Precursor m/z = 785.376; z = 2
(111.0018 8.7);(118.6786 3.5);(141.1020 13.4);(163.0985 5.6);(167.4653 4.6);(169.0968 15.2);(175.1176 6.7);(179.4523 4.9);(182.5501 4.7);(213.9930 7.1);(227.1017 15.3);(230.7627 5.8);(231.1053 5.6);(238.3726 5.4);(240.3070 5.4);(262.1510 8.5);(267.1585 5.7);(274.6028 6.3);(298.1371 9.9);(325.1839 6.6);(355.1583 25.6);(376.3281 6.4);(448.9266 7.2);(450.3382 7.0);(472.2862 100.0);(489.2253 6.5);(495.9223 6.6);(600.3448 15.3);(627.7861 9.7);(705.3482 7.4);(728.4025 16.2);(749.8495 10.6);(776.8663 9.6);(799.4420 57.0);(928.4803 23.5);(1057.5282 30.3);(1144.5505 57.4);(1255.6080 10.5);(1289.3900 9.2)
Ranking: {"APEQSEEAQQPLSR": "high, 99%"}
Modifications: none; Formula: C64H104N20O26; Calculated monoisotopic mass: 1568.7431 Da; Explained intensity: 75%; Bonds covered: 12 of 13; Measured neutral mass: 1568.737 Da
Identified fragments: y4 = 472.2862 | y10 = 1144.5505 | y7 = 799.4420 | y9 = 1057.5282 | internal-PEQ = 355.1583 | y8 = 928.4803 | y6 = 728.4025 | y5 = 600.3448 | internal-PE = 227.1017 | b2 = 169.0968 | a2 = 141.1020 | y13^2+ = 749.8495 | y11-17 = 1255.6080 | b3 = 298.1371 | precursor-17^2+ = 776.8663 | y2 = 262.1510 | y1 = 175.1176

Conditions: Derived from Homo sapiens. How were the ions fragmented? By HCD.